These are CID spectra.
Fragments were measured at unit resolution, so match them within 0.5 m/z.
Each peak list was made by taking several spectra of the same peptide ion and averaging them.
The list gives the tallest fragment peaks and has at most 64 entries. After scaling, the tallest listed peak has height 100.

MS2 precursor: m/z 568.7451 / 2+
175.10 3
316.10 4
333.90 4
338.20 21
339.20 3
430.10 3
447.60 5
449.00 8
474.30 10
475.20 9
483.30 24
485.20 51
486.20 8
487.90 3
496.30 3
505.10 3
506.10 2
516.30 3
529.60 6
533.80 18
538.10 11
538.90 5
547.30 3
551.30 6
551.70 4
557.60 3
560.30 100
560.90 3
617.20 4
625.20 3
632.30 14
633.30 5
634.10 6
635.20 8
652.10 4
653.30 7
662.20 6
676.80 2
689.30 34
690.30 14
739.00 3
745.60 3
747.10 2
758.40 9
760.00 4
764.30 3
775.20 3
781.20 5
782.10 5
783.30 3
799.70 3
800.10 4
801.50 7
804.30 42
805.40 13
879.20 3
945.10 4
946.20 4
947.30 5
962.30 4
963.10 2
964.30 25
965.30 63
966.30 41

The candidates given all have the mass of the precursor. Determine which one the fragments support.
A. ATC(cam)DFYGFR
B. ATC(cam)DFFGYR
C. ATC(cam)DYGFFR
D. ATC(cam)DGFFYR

The answer is D. b and y ion matches: 6 for A, 7 for B, 5 for C and 11 for D.

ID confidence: firm
Peaks accounted for: 485.20 (y3), 804.30 (y6), 689.30 (y5), 964.30 (y7), 338.20 (y2), 632.30 (y4), 690.30 (y5 M+1), 805.40 (y6 M+1), 486.20 (y3 M+1), 634.10 (b6-H2O), 781.20 (b7-H2O), 633.30 (y4 M+1), 947.30 (y7-NH3), 962.30 (b8), 175.10 (y1), 430.10 (b4-H2O), 505.10 (b5)